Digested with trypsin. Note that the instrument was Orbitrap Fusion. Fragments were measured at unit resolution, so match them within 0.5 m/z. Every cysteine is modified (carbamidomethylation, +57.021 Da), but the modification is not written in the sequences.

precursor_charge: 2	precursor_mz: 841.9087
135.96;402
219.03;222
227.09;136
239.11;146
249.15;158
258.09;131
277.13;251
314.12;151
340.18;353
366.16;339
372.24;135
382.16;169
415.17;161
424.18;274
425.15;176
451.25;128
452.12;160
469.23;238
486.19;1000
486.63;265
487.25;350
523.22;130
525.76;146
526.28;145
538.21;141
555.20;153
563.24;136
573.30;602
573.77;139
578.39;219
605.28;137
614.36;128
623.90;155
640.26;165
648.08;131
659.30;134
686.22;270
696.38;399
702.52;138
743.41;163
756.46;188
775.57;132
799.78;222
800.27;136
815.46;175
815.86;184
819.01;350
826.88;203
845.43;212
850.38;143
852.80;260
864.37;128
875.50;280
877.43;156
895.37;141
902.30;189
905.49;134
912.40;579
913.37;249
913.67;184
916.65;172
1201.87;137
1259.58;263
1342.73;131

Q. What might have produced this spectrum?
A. YLM(+15.99)AFEPELSPNQK - 0.99

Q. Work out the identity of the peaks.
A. 249.15 [a2] | 258.09 [y2-NH3] | 277.13 [b2] | 424.18 [b3] | 469.23 [y4-NH3] | 486.19 [y4] | 573.30 [y5] | 614.36 [a5] | 686.22 [y6] | 815.46 [y7] | 850.38 [b7-H2O] | 895.37 [y8-NH3] | 912.40 [y8] | 913.37 [y8 isotope] | 1259.58 [y11]

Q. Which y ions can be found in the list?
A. y4, y5, y6, y7, y8 and y11.